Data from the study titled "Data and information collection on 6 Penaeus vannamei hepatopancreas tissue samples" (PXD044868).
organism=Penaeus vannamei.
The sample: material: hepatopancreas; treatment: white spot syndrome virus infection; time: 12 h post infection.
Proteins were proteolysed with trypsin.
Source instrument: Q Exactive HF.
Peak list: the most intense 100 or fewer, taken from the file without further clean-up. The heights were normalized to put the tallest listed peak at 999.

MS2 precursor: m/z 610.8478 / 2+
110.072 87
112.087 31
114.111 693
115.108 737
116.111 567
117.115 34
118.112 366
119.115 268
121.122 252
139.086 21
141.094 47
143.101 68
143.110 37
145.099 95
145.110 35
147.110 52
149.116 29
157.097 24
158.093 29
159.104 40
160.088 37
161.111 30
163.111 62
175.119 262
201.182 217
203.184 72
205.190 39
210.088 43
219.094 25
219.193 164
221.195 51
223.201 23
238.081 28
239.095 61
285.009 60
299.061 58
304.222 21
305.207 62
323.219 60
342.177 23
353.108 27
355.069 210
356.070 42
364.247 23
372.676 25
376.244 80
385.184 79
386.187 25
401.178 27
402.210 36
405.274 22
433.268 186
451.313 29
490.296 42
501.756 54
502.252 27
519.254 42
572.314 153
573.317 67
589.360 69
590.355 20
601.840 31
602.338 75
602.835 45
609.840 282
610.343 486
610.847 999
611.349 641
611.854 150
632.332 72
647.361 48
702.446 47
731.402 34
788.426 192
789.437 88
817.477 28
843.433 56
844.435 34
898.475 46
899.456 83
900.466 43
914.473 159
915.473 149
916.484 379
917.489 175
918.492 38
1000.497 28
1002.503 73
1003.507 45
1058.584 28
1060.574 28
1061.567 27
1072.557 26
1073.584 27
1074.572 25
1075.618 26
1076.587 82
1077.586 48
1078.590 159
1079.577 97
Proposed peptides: {"(itraq8)-QGVLTNER": 0.99}
Intensity explained: 53% | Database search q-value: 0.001 | Source protein: Small ribosomal subunit protein eS6 (C7M84_003947, A0A3R7N4Z8) | Location: 65-72 | Species: Penaeus vannamei | Residues whose order the peaks leave open: T5-E7
Marked peaks: 112.087 = immonium R-NH3; 114.111 = reporter ion; 115.108 = reporter ion; 116.111 = reporter ion; 117.115 = reporter ion; 118.112 = reporter ion; 119.115 = reporter ion; 121.122 = reporter ion; 158.093 = y1-NH3; 175.119 = y1; 401.178 = y3-NH3; 405.274 = a1; 433.268 = b1; 490.296 = b2; 519.254 = y4; 589.360 = b3; 601.840 = parent-H2O(2+); 602.338 = parent-NH3(2+); 602.835 = parent-NH3(2+)+i; 610.847 = parent(2+); 611.349 = parent(2+)+i; 611.854 = parent(2+)+2i; 632.332 = y5; 702.446 = b4; 731.402 = y6; 788.426 = y7; 789.437 = y7+i